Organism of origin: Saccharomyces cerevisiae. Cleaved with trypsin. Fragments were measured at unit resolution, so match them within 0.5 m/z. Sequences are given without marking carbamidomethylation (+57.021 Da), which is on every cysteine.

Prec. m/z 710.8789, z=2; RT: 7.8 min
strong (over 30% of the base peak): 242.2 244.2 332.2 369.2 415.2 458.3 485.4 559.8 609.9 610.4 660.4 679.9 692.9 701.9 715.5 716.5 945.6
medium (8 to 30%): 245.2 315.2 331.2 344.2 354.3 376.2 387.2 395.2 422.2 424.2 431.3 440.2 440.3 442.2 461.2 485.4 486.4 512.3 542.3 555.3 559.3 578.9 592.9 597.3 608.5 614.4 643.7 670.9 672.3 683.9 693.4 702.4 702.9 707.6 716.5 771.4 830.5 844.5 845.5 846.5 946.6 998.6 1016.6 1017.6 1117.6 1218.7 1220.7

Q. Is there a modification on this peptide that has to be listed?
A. Negative.

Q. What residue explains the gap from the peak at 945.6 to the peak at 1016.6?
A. The two peaks differ by 71.0; this matches alanine (A), residue mass 71.0.

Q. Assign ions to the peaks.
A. y2 244.2 | y3-H2O 354.3 | b4-H2O 387.2 | b5-H2O 458.3 | y4 485.4 | b6-H2O or y10++ 559.3 | y11++ 609.9 | y5 614.4 | y12++ 660.4 | prec-H2O++ 701.9 | y6 715.5 | y6 isotope 716.5 | y7 844.5 | y8 945.6 | y8 isotope 946.6 | y9-H2O 998.6 | y9 1016.6 | y10 1117.6 | y11 1218.7

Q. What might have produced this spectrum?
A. TTTTATETEIKPK
Confidence: confident, 99%

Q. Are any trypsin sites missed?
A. The peptide contains none.